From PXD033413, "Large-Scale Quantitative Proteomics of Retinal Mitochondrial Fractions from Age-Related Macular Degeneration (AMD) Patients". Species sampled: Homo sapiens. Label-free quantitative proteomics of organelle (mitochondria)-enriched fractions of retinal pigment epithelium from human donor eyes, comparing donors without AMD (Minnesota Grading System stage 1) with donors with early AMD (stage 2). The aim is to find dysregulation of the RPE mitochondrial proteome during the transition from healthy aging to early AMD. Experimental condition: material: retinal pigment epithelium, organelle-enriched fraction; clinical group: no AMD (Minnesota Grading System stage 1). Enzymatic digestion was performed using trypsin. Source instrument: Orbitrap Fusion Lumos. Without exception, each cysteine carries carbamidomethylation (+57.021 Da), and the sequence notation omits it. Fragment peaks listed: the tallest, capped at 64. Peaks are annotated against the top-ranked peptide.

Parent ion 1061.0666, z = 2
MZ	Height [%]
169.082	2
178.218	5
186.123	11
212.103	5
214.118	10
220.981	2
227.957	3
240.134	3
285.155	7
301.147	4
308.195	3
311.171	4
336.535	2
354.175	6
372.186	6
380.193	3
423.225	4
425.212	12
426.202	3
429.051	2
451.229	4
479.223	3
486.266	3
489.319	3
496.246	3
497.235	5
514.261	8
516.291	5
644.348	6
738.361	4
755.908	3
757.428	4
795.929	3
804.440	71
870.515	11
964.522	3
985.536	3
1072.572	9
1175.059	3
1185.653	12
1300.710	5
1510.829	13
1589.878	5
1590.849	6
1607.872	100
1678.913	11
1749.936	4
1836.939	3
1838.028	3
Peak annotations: y4 = 516.29, y5 = 644.35, y6 = 757.43, y7 = 870.52, y8 = 985.54, y9 = 1072.57, y10 = 1185.65, y13 = 1510.83, y13²⁺ = 755.91, y14 = 1607.87, y14²⁺ = 804.44, y15 = 1678.91, y16 = 1749.94, b2 = 214.12, b3 = 285.16, b4 = 372.19, b6 = 514.26, y14-H2O = 1589.88, y14-NH3 = 1590.85, y14-NH3²⁺ = 795.93, b4-H2O = 354.18, b5-H2O = 425.21, b5-NH3 = 426.20, b6-H2O = 496.25, b6-NH3 = 497.24, a2 = 186.12, a6 = 486.27, internal AAP = 240.13, internal ASAA = 301.15, internal PPL = 308.20, internal PPLD = 423.23
Interpretation: NVASAAPPLDLSDLLQLNNR (almost certain)
Chemical formula: C91H153N27O31 | Monoisotopic mass: 2120.1226 Da | Mass error: -1.9 ppm | Intensity explained: 85% | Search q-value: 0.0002 | Source protein: Inositol polyphosphate 5-phosphatase K (INPP5K, Q9BT40) | Protein's organism: Homo sapiens | Neutral mass: 2120.119 Da | Termini: one end was not made by the enzyme | Order taken from the database: N1-V2, P8-D10, L17-R20